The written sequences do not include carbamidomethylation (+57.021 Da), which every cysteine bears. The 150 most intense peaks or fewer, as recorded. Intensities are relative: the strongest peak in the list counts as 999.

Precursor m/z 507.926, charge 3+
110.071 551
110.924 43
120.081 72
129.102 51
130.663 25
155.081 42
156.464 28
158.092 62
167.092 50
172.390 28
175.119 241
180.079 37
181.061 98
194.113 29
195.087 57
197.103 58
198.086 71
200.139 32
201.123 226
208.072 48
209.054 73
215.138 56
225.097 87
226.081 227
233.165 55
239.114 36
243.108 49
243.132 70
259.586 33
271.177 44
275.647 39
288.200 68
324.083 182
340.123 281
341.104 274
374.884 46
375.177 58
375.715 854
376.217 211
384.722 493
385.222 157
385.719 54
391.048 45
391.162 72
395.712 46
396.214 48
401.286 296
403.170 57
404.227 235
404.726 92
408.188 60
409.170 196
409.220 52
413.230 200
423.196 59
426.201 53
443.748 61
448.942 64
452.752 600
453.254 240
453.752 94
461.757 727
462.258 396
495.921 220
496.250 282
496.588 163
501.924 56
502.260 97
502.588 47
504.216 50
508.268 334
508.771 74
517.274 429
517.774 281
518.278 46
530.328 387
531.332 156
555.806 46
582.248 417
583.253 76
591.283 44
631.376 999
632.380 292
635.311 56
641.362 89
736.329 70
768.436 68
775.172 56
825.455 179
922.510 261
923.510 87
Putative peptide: QNDLEPGHTELLR [firm]
Mods: none; Intensity explained: 75%; Backbone bonds with an ion: 9 of 12; From protein: FAS-associated death domain protein (FADD, Q13158); Precursor neutral mass: 1520.756 Da; Order not shown by the fragments: Q1-N2, D3-E5
Matched peaks:
110.071 Imm-H
155.081 int. PG
158.092 y1-NH3
167.092 int. GH-CO
175.119 y1
195.087 int. GH
215.138 int. LE-CO
225.097 b2-H2O
226.081 b2-NH3
239.114 int. HT
243.108 b2
243.132 int. LE
271.177 y2-NH3
288.200 y2
340.123 b3-H2O
341.104 b3-NH3
375.715 y6-H2O^2+
376.217 y6-H2O^2+ isotope
384.722 y6^2+
385.222 y6^2+ isotope
401.286 y3
404.227 y7-H2O^2+
404.726 y7-H2O^2+ isotope
413.230 y7^2+
452.752 y8-H2O^2+
453.254 y8-H2O^2+ isotope
453.752 y8-H2O^2+ 2nd isotope
461.757 y8^2+
462.258 y8^2+ isotope
501.924 precursor-H2O^3+
502.260 precursor-H2O^3+ isotope
517.274 y9-H2O^2+
517.774 y9-H2O^2+ isotope
518.278 y9-H2O^2+ 2nd isotope
530.328 y4
531.332 y4 isotope
582.248 b5-H2O
583.253 b5-H2O isotope
631.376 y5
632.380 y5 isotope
635.311 int. PGHTEL
736.329 b7-H2O
768.436 y6
825.455 y7
922.510 y8
923.510 y8 isotope

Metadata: Taxonomy: Homo sapiens. The spectra were recorded with HCD fragmentation.